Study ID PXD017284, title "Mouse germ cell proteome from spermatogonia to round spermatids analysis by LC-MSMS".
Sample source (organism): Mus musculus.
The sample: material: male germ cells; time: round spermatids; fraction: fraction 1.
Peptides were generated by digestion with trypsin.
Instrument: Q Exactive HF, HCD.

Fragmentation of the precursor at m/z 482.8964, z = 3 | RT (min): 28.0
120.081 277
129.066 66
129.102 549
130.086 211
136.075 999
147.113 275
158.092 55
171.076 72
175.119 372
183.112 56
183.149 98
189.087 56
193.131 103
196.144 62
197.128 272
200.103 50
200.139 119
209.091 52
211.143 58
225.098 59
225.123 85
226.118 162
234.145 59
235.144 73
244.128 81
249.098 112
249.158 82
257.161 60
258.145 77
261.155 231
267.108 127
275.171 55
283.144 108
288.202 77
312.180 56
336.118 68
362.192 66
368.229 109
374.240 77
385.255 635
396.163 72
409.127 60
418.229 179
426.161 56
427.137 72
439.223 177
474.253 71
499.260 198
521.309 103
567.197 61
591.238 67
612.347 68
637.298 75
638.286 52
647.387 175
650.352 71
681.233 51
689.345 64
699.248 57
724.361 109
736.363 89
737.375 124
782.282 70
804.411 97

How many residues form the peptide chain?
The peptide is 12 residues long.

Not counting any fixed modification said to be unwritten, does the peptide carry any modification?
Yes. Modification list: carbamidomethylation on C3.

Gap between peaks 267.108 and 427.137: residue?
Taking the difference yields 160.029, in agreement with cysteine (C) with carbamidomethylation, residue mass 160.031.

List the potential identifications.
- EHC[Carbamidomethyl]ASNTYVPIR, probability 99%

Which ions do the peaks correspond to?
imm. Y (136.075) | y1-NH3+ (158.092) | y1+ (175.119) | y3++ (193.131) | b2-H2O+ (249.098) | b2+ (267.108) | y2+ (288.202) | y3-NH3+ (368.229) | y3+ (385.255) | b3-H2O+ (409.127) | b3+ (427.137) | b5-H2O+ (567.197) | y5+ (647.387) | b6-H2O+ (681.233) | b6+ (699.248) | b7-H2O+ (782.282)

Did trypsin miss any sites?
There are none.

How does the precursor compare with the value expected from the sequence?
m/z calculated: 482.8980. Resulting error: -3.3 ppm.